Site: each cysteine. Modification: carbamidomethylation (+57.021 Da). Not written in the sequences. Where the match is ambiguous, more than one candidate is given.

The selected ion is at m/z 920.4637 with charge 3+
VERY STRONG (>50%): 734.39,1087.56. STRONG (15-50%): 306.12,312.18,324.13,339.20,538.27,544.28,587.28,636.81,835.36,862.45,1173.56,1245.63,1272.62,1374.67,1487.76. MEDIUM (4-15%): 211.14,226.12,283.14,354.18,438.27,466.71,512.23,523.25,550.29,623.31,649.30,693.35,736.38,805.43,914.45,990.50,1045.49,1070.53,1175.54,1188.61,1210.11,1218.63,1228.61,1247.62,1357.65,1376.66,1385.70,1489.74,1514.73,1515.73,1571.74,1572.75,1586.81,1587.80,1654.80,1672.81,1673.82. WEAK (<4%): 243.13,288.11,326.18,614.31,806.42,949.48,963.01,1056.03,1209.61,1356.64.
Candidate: GEHPIDGEPLQVIEGTPQGAPVPEHR (99%)
Modified residues: none | Chemical formula: C120H187N35O40 | Theoretical neutral mass: 2758.3675 Da | Error: +0.7 ppm | Share of listed intensity explained: 89% | Backbone bonds with an ion: 17 of 25 | From protein: Manganese (Mn) catalase (BATR1942_04810, A0ABM5LVJ7) | Protein's organism: Bacillus atrophaeus | Precursor neutral mass: 2758.369 Da | Order not fixed by the main ion series: G1-H3, P4-D6, G7-E8, P21-V22, P23-E24, H25-R26
Peak assignments:
211.14	int PI
226.12	int PQ
243.13	int IE
283.14	int PQG
306.12	b3-H2O+
312.18	y2+
324.13	b3+
339.20	int PLQ
354.18	int PQGA
438.27	int PLQV
466.71	b9++
512.23	int PIDGE
523.25	b10++
538.27	y4+
544.28	y10++
587.28	b11++
614.31	y12-H2O++
636.81	b12++
649.30	b6+
693.35	b13++
734.39	y6+
805.43	y7+
835.36	b8+
862.45	y8+
963.01	y18++
990.50	y9+
1045.49	b10+
1070.53	y10-NH3+
1087.56	y10+
1173.56	b11+
1188.61	y11+
1210.11	y23-NH3++
1218.63	y23++
1228.61	y12-NH3+
1245.63	y12+
1272.62	b12+
1357.65	y13-NH3+
1374.67	y13+
1385.70	b13+
1487.76	y14+
1654.80	b16-H2O+
1672.81	b16+
1673.82	b16+ 13C

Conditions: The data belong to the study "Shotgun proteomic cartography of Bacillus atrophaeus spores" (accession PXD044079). Source species: Bacillus atrophaeus ATCC 9372. Conditions of this sample: strain: ATCC 9372; material: spores; extract: SDS-PAGE single band, trypsin digest. The proteins were cleaved with trypsin. Measurements were performed with Q Exactive HF as the instrument.